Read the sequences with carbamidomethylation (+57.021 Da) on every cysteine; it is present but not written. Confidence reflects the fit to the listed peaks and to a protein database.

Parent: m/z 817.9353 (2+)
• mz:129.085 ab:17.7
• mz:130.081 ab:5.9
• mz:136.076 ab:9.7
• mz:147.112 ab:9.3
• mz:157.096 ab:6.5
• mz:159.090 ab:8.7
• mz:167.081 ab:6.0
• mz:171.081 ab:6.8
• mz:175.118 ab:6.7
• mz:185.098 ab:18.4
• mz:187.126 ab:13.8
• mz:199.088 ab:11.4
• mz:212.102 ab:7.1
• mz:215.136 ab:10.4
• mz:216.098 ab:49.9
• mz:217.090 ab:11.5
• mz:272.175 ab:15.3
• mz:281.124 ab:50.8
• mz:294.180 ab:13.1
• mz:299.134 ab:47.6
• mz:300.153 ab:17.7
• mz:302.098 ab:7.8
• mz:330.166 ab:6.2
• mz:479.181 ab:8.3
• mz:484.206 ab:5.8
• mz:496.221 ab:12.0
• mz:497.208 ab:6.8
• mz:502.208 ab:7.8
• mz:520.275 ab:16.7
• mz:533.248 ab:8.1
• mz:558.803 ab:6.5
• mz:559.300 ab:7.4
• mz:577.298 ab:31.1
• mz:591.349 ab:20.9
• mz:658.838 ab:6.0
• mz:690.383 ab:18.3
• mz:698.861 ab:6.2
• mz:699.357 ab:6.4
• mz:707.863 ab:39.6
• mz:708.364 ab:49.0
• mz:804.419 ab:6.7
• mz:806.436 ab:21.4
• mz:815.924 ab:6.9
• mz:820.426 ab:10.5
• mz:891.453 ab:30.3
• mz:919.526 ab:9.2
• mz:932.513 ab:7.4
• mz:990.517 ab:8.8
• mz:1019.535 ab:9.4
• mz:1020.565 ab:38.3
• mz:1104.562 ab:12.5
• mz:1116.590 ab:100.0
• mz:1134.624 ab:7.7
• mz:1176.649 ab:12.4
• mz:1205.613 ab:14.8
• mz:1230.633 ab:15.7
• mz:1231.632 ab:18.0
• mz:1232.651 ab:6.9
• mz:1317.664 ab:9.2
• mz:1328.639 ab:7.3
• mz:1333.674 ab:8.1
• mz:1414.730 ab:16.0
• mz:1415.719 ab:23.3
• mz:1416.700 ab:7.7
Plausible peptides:
  ITDEGVTISQPYALK, probability 0.90
PTMs: none
Chemical formula: C73H119N17O25
Precursor error: -0.2 ppm
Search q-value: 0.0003
Residues the ladder does not order: I1-T2, G5-V6, S9-Q10, P11-L14
Peak assignments: 136.076 (imm Y), 147.112 (y1), 215.136 (b2), 330.166 (b3), 591.349 (y5), 806.436 (y7), 919.526 (y8), 1020.565 (y9), 1176.649 (y11)

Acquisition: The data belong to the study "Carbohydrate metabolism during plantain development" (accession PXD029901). The sample material stems from Musa AAB Group. Sample details: material: fruit pulp; extract: phenol extraction, ammonium acetate precipitation, tryptic digest. Digestion protease: trypsin. The instrument used was Q Exactive.